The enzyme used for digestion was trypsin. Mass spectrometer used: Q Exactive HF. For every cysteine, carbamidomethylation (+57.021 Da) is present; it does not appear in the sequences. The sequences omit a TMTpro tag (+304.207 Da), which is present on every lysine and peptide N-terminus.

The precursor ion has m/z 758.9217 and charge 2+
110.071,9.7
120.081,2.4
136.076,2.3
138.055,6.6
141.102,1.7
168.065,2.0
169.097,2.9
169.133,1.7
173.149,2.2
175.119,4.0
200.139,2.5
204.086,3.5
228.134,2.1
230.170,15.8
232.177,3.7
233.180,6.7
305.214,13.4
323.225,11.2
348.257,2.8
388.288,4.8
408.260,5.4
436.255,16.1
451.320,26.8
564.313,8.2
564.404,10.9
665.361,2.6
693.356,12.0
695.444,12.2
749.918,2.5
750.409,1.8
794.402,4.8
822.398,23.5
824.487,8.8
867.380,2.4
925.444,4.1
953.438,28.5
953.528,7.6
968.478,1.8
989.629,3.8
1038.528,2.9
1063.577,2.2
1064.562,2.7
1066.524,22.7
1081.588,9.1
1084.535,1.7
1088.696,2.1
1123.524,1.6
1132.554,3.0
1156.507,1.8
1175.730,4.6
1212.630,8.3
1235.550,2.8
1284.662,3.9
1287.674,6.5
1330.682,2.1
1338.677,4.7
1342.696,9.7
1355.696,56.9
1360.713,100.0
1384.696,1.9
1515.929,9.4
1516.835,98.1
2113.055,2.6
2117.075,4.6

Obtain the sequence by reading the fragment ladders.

The neutral mass calculated from the precursor m/z 758.9217 and charge 2+ is 1515.829 Da.

y series, read from the C-terminus, beginning at water plus a proton (19.018):
y1 451.320: +432.302 = K(+304.21)
y2 564.404: +113.084 = L/I
y3 695.444: +131.040 = M
y4 824.487: +129.043 = E
y5 953.528: +129.041 = E
y6 1081.588: +128.060 = Q
How far from the last y ion to MH+? 435.25 = M with the terminal +304.21

b series from the N-terminal end, starting value H+ (1.007):
b1 436.255: +435.248 = M with the terminal +304.21
b2 564.313: +128.058 = Q
b3 693.356: +129.043 = E
b4 822.398: +129.042 = E
b5 953.438: +131.040 = M
b6 1066.524: +113.086 = L/I
Last b -> MH+ - H2O (whole peptide): 432.30 = K(+304.21)

With a calculated mass of 1515.829 Da, MQEEMIK is the matched peptide. Telling L from I takes more than these masses.

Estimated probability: 0.99
Matched peaks:
parent: 1516.84
b5: 953.44
y1: 451.32
b4: 822.40
b6: 1066.52
b1: 436.26
cleaved tag: 305.21
y3: 695.44
b3: 693.36
y2: 564.40
y6: 1081.59
y4: 824.49
b2: 564.31
y5: 953.53
a1: 408.26
a4: 794.40
a5: 925.44
a6: 1038.53
y6-NH3: 1064.56
a3: 665.36
parent-H2O(2+): 749.92
y6-H2O: 1063.58
parent-NH3(2+): 750.41